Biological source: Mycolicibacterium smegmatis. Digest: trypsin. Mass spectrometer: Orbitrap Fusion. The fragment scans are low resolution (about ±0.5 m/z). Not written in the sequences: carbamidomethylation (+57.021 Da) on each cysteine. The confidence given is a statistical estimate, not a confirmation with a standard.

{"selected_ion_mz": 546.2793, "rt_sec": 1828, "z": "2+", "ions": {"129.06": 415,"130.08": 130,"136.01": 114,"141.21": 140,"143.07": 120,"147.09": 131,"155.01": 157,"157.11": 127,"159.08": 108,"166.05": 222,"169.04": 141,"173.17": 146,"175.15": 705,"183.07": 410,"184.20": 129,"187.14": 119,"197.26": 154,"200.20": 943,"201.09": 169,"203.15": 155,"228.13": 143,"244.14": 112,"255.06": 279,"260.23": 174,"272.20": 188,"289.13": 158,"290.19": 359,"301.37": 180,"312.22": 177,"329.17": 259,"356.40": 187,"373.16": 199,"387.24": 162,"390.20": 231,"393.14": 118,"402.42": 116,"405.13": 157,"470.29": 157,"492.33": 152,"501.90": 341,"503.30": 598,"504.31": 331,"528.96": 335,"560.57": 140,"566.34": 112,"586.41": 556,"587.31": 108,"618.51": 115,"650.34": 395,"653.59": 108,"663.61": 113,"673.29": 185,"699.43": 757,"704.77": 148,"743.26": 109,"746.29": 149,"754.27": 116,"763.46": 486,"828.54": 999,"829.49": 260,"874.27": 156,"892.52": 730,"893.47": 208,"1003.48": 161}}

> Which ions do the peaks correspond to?
| m/z | ion |
|---|---|
| 157.11 | y(1)-H2O+ |
| 175.15 | y(1)+ |
| 183.07 | b(2)-NH3+ |
| 200.20 | b(2)+ |
| 272.20 | y(2)-NH3+ |
| 289.13 | y(2)+ |
| 312.22 | b(3)-NH3+ |
| 329.17 | b(3)+ |
| 373.16 | y(3)-NH3+ |
| 390.20 | y(3)+ |
| 503.30 | y(4)+ |
| 650.34 | y(5)+ |
| 763.46 | y(6)+ |
| 892.52 | y(7)+ |
| 893.47 | y(7)+ M+1 |
| 1003.48 | y(8)-NH3+ |

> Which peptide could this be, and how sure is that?
AQELM[Oxidation]LTNR
Confidence: 0.99
Not ruled out: -

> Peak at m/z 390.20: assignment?
m/z 390.20 is y(3)+: the last 3 residues (TNR), charge 1+.

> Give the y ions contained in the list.
y1, y2, y3, y4, y5, y6 and y7.

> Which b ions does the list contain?
b2 and b3.